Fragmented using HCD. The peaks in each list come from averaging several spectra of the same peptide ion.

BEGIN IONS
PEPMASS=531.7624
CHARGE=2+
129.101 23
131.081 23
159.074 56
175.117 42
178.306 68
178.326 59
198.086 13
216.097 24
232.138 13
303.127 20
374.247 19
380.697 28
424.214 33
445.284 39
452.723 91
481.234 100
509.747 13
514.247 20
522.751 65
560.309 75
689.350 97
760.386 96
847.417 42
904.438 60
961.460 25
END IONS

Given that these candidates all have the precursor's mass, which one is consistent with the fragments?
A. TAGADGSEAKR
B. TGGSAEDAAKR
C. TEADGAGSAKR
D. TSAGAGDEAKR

Answer: B
Match counts for b and y ions: 4 for A, 16 for B, 4 for C and 4 for D.

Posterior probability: 0.99
Interpreted peaks: y1 175.117, y3 374.247, y4 445.284, y5 560.309, y6 689.350, y7 760.386, y7++ 380.697, y8 847.417, y8++ 424.214, y9 904.438, y9++ 452.723, y10 961.460, y10++ 481.234, b2 159.074, b3 216.097, b4 303.127, b3-H2O 198.086, a2 131.081, precursor-H2O++ 522.751